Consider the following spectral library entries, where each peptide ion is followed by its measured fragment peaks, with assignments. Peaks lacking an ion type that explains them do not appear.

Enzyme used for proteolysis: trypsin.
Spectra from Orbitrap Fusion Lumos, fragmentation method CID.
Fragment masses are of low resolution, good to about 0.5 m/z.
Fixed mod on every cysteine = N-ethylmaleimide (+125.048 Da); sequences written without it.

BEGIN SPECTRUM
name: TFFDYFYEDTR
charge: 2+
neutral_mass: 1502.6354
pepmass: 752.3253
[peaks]
	1255.45(999) y9
	1108.24(381) y8
	993.19(328) y7
	984.22(128) b7
	830.14(765) y6
	821.04(174) b6
	743.02(292) precursor-H2O++
	683.09(651) y5
	665.15(117) y5-H2O
	628.06(311) y9++
	520.18(290) y4
	511.04(111) b4
	276.17(158) y2
	249.13(179) b2
	221.12(143) a2
END SPECTRUM
Match confidence: 99%

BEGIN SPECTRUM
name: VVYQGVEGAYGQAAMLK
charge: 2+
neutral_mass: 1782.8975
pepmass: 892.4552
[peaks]
	1637.76(251) b16
	1393.61(284) b14
	1294.72(535) y13
	1237.54(174) y12
	1138.51(886) y11
	1067.27(258) b10 iso1
	1066.32(356) b10
	1009.38(999) y10
	903.24(209) b9
	883.36(329) precursor-H2O++
	881.17(328) y8
	793.20(911) y15++
	775.07(450) b7
	718.17(852) y7
	711.74(256) y14++
	629.06(269) b6-NH3
	533.23(223) y5
	516.15(984) y5-NH3
	515.17(701) y5-H2O
	462.18(211) y4
	391.11(184) y3
END SPECTRUM
Match confidence: 99%

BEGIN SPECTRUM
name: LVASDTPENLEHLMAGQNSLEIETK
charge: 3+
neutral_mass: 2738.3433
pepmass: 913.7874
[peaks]
	1264.09(999) y23++
	1255.12(137) y23-H2O++
	1228.59(382) y22++
	1189.47(89) y11
	1185.04(123) y21++
	1182.10(65) b22++
	1127.50(184) y20++
	1118.45(157) y10
	1076.87(436) y19++
	836.98(144) y23-H2O+++
	732.26(38) y6
	587.07(44) b6
	486.04(37) b5
END SPECTRUM
Match confidence: 99%

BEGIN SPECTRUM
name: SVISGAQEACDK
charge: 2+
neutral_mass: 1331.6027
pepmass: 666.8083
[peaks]
	1186.32(103) b11
	1146.45(276) y10
	1034.20(49) y9 iso1
	1033.22(518) y9
	1015.39(35) y9-H2O
	946.30(282) y8
	889.14(91) y7
	843.15(131) b9
	818.06(174) y6
	690.09(61) y5
	657.71(459) precursor-H2O++
	643.14(90) b7
	573.63(999) y10++
	561.21(95) y4
	544.15(137) y4-NH3
	515.10(52) b6
	497.08(46) b6-H2O
	490.12(137) y3
	416.16(89) a5
	387.26(103) b4
	369.16(45) b4-H2O
	300.14(98) b3
END SPECTRUM
Match confidence: 99%

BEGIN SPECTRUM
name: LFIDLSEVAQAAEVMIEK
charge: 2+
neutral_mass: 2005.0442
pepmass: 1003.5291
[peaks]
	1730.83(169) b16
	1632.76(73) y15
	1617.77(325) b15
	1486.67(293) b14
	1404.72(446) y13
	1387.72(270) b13
	1317.65(271) y12
	1258.60(185) b12
	1188.55(611) y11
	1187.44(370) b11
	1116.55(210) b10
	1089.45(999) y10
	1018.41(518) y9
	988.41(175) b9
	970.41(97) b9-H2O
	917.26(369) b8
	899.30(222) b8-H2O
	890.28(711) y8
	872.30(64) y8-H2O
	819.11(528) y7
	748.18(322) y6
	689.07(85) b6
	671.20(87) b6-H2O
	619.08(148) y5
	602.13(89) b5 or y5-NH3
	520.15(303) y4
	489.16(88) b4
	389.21(179) y3
END SPECTRUM
Match confidence: 99%

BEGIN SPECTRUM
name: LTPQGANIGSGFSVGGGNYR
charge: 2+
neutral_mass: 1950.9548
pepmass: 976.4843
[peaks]
	1512.60(28) y16
	1455.65(24) y15
	1384.52(40) y14
	1311.53(25) b14-H2O
	1270.53(35) y13
	1158.53(18) y12 iso1
	1157.36(172) y12
	1143.57(25) b12
	1100.51(45) y11
	1013.35(42) y10
	869.18(999) y18++
	809.12(50) y8
	777.18(76) b8-H2O
	623.15(81) y6
END SPECTRUM
Match confidence: 99%